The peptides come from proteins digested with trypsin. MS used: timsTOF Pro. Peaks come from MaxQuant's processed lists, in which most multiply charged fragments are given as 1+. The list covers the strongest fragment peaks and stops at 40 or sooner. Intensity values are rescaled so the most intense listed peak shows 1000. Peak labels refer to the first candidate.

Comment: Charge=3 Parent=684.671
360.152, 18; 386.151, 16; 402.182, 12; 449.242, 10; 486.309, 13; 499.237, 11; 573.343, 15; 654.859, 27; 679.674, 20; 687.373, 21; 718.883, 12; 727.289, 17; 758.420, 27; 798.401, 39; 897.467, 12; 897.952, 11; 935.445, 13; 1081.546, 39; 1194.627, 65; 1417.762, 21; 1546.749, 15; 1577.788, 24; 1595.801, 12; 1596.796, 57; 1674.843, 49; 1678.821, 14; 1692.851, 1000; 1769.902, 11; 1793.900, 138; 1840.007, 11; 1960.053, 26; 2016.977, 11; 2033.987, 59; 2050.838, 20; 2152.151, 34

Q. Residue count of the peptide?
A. The peptide is 18 residues long.

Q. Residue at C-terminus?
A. The residue is lysine (K).

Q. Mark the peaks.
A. {"b(3)": 360.152, "int(PC[+57.0215]Q)": 386.151, "int(C[+57.0215]QL)": 402.182, "y(4)": 486.309, "int(PC[+57.0215]QL)": 499.237, "y(5)": 573.343, "y(6)": 687.373, "b(6)-H2O": 727.289, "y(7)": 758.420, "y(14)²⁺": 798.401, "y(16)²⁺": 897.467, "y(10)": 1081.546, "y(11)": 1194.627, "y(13)-H2O": 1417.762, "y(14)-H2O": 1577.788, "y(14)": 1595.801, "y(15)-H2O": 1674.843, "y(15)": 1692.851, "y(16)": 1793.900}

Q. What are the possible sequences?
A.
1) [-17.0265]-QFTPC[+57.0215]QLLADHANSPNKK: 0.99

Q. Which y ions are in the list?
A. y4, y5, y6, y7, y10, y11, y14, y15 and y16.

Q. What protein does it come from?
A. Trifunctional enzyme subunit alpha, mitochondrial (HADHA, P40939), residues 743 to 760.

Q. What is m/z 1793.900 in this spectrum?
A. m/z 1793.900, ion y(16), the last 16 residues (TPCQLLADHANSPNKK), charge 1+.